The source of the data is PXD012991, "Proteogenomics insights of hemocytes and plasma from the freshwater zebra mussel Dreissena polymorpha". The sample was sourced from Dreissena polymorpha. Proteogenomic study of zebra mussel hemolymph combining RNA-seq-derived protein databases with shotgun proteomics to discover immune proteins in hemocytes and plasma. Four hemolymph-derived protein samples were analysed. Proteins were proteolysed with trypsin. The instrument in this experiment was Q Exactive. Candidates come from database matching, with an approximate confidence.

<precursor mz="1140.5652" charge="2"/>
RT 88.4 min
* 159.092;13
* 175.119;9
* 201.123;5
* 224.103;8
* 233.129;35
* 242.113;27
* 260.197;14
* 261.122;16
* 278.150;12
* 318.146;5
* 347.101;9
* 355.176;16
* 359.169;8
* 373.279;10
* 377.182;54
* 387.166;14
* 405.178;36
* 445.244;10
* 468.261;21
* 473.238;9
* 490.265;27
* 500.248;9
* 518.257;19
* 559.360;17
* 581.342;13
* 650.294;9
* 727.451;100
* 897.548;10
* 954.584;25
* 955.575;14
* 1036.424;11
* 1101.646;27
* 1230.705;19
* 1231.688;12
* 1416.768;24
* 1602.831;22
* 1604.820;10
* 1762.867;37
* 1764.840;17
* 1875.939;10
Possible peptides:
1. SGPYIC(+57.02)GEWEFGGLPAWLLK	very strong, 99%
Mods: carbamidomethylation on C6 | Elemental formula: C109H154N24O28S | Calculated mass: 2279.1085 Da | Backbone bonds with an ion: 13 of 19 | Source protein: Beta-galactosidase (DPMN_117301, A0A9D4KPL6) | Location: 121-140 | Taxon: Dreissena polymorpha | Order taken from the database: S1-P3, G7-E8, G13-L14, P15-A16, L19-K20
Fragment matches: 159.092 -> Imm-W | 224.103 -> b3-H2O+ | 233.129 -> int PY-CO | 242.113 -> b3+ | 260.197 -> y2+ | 261.122 -> int PY | 318.146 -> int GPY | 347.101 -> int C(+57.02)GE | 355.176 -> int PAW | 373.279 -> y3+ | 377.182 -> a4+ | 387.166 -> b4-H2O+ | 405.178 -> b4+ | 468.261 -> int LPAW | 490.265 -> a5+ | 500.248 -> b5-H2O+ | 518.257 -> b5+ | 559.360 -> y4+ | 581.342 -> int PAWLL | 727.451 -> y6+ | 897.548 -> y8+ | 954.584 -> y9+ | 1101.646 -> y10+ | 1230.705 -> y11+ | 1416.768 -> y12+ | 1602.831 -> y14+ | 1762.867 -> y15+ | 1875.939 -> y16+